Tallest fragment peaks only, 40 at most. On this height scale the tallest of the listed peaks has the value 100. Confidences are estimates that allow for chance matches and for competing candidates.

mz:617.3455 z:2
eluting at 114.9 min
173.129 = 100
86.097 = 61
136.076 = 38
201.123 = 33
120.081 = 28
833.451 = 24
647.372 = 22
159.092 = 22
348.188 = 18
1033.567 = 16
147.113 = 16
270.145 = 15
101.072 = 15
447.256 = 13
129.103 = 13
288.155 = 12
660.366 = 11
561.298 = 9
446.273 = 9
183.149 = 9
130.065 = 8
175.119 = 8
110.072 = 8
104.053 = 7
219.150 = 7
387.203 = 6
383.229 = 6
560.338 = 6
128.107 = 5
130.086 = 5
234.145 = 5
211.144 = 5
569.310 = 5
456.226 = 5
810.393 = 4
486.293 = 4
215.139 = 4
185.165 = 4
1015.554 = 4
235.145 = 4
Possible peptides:
1. TVSLWSLVNSK, 99%
Theoretical neutral mass: 1232.6765 Da; Error: -0.0 ppm; Share of listed intensity explained: 68%; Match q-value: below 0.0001; Protein match: Myotubularin (mtm1, A0A8C4GXG5); Position in protein: 504-514; Protein's organism: Dicentrarchus labrax; Order taken from the database: T1-V2
Explained peaks:
y1	147.113
y2	234.145
y3	348.188
y4	447.256
y5	560.338
y6	647.372
y7	833.451
y9	1033.567
b2	201.123
b3	288.155
y1-H2O	129.103
y1-NH3	130.086
y9-H2O	1015.554
b3-H2O	270.145
b4-H2O	383.229
b5-H2O	569.310
a2	173.129
int(SLW)	387.203
imm. L/I	86.097
imm. W	159.092

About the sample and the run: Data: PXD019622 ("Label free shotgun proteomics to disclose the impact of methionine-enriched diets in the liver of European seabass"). The material is from Dicentrarchus labrax. The proteins had been digested by trypsin. Recorded on Q Exactive.